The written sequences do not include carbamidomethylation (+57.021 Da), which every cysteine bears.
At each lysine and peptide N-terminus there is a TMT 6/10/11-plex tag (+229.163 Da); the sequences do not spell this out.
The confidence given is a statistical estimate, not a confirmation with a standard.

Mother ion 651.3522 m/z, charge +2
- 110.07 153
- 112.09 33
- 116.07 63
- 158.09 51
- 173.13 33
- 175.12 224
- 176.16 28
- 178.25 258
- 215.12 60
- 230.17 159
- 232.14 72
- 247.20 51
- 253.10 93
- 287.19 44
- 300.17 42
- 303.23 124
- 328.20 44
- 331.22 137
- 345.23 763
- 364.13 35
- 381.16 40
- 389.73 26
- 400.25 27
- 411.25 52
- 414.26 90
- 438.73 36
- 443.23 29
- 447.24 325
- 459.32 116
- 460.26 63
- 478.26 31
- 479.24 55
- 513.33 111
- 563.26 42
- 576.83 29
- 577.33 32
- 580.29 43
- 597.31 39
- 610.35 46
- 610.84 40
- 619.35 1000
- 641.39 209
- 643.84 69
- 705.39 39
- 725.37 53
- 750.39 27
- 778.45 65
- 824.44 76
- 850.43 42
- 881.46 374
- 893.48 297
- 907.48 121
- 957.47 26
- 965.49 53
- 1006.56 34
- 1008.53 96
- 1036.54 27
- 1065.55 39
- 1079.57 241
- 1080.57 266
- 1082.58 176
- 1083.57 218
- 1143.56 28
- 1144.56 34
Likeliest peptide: TM(+15.99)VQHDIGR
Estimated confidence: 0.99
Lower-ranked matches: none close
Calculated mass: 1300.6761 Da
Bond coverage: 8 of 8
Measured neutral mass: 1300.690 Da
Peak annotations:
619.35  precursor-64^2
345.23  y3
893.48  b6-64
175.12  y1
641.39  b4-64
230.17  intact tag
110.07  immonium H
331.22  b1
303.23  a1
907.48  y8-64
513.33  b3-64
414.26  b2-64
824.44  y7
232.14  y2
778.45  b5-64
460.26  y4
215.12  y2-17
479.24  b6^2
725.37  y6
158.09  y1-17
328.20  y3-17
580.29  y5-17
381.16  internal QHD
597.31  y5
705.39  b4
1006.56  b7-64
112.09  immonium R-17
577.33  b3
478.26  b2
443.23  y4-17
957.47  b6

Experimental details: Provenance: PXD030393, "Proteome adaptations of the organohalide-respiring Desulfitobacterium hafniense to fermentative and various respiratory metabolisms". The sample originates from Desulfitobacterium hafniense DCB-2. Sample details: strain: DCB-2; material: cells; extract: OFF-Gel peptide fraction; fraction: 09. The sample was digested using trypsin. Mass spectrometer: Orbitrap Fusion Lumos. Fragmentation method: HCD.